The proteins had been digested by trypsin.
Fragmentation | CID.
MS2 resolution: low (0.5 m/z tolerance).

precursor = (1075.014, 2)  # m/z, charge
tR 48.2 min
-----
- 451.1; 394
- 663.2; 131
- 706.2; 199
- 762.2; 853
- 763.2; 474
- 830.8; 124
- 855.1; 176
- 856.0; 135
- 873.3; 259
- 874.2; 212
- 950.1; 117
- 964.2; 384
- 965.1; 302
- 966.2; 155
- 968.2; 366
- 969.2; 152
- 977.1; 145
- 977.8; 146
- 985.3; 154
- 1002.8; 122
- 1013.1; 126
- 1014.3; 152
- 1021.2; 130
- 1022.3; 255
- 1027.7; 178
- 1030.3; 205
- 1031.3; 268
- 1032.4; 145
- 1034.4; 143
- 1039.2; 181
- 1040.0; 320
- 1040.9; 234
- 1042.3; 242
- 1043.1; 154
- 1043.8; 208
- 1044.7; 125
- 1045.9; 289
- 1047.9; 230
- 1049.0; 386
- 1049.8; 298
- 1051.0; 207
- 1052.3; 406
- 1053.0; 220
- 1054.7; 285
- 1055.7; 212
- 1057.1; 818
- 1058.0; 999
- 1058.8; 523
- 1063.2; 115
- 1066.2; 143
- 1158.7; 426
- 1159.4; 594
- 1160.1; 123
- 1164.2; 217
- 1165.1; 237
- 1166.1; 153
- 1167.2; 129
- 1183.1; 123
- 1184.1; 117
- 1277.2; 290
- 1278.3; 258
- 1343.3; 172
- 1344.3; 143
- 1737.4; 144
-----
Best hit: TDINGNTGVLTVEEGGASC[Carbamidomethyl]VR (very likely)
Calculated mass: 2148.0117 Da
Explained intensity: 6%
Backbone bonds with an ion: 2 of 20
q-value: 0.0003
What each peak is: 706.2 = y7 | 964.2 = y9 | 1066.2 = prec-H2O++ | 965.1 = y9 M+1